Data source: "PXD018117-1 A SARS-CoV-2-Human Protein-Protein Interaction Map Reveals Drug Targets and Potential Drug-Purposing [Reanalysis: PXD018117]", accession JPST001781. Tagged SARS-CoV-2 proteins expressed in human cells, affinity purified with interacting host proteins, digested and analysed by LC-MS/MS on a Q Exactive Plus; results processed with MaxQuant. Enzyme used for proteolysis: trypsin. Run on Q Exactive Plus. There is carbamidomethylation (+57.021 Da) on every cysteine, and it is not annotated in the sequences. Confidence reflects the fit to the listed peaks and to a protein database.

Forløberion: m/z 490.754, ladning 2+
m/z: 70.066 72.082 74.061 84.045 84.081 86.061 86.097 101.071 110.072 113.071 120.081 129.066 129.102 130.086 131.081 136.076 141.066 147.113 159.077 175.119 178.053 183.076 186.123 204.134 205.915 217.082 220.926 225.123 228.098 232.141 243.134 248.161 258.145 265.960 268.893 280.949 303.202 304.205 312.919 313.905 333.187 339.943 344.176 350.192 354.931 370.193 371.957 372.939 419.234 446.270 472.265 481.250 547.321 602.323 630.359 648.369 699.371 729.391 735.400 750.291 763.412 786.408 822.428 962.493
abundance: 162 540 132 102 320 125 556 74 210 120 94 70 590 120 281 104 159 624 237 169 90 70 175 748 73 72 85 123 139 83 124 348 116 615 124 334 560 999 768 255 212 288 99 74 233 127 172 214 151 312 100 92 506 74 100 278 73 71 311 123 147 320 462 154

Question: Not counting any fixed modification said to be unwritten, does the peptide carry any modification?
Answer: Nope.

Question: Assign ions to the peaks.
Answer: 175.119 (y1 +R), 232.141 (y2 +G), 333.187 (y3 +T), 446.270 (y4 +I), 547.321 (y5 +T), 648.369 (y6 +T), 735.400 (y7 +S), 822.428 (y8 +S), 159.077 (b2 +GT), 630.359 (y6-H2O), 141.066 (b2-H2O), 228.098 (b3-H2O), 131.081 (a2), 74.061 (T immonium), 86.097 (L/I immonium)

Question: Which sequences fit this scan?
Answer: GTSSTTITGR
Posterior probability: 99%

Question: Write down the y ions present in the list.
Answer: y1, y2, y3, y4, y5, y6, y7 and y8.

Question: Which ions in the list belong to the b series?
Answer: b2.

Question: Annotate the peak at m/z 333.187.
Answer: m/z 333.187 is identified as y3, representing the last 3 residues (TGR), charge 1+.

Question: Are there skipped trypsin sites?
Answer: The peptide contains none.